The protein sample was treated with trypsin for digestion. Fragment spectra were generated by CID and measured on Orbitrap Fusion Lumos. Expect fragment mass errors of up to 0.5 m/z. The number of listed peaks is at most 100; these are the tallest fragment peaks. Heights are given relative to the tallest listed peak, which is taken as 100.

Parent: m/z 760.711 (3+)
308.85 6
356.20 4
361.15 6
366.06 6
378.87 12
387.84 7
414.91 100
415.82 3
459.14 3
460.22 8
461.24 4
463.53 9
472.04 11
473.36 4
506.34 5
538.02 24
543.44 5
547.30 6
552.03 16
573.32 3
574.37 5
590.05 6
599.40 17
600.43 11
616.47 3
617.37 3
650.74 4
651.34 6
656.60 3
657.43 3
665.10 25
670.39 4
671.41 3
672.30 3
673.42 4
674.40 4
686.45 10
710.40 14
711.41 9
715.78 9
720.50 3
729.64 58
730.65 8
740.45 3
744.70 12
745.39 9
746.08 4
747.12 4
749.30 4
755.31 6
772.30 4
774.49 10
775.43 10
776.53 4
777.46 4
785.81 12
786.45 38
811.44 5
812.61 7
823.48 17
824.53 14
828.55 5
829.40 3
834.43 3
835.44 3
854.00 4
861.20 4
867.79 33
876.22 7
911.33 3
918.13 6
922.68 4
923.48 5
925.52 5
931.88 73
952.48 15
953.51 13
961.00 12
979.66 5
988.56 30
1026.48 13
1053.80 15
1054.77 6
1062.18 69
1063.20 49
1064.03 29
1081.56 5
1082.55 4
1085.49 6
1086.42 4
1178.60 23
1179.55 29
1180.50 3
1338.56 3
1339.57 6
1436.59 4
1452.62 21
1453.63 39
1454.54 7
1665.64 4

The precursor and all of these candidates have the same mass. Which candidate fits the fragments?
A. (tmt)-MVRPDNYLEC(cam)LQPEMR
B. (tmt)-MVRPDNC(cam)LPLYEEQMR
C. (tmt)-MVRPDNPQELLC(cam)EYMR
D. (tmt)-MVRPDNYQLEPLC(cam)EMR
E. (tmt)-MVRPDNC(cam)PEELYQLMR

E
b and y ions matched in the spectrum: 14 for A, 16 for B, 11 for C, 15 for D and 25 for E.

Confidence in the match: 99%
Peak identities:
ion	m/z
b3^2	308.85
b1	361.15
b5^2	414.91
b2	460.22
b6^2	472.04
y4	547.30
b7^2	552.03
y9^2	590.05
b3-NH3	599.40
b3	616.47
b9^2	665.10
y5	710.40
b10^2	729.64
b11^2	785.81
b5-NH3	811.44
y6	823.48
b5	828.55
b5 M+1	829.40
b12^2	867.79
b6-NH3	925.52
b13^2	931.88
y7	952.48
b15^2	1053.80
y8	1081.56
y8 M+1	1082.55
b7-NH3	1085.49
b7-NH3 M+1	1086.42
y9	1178.60
y10	1338.56
y11	1452.62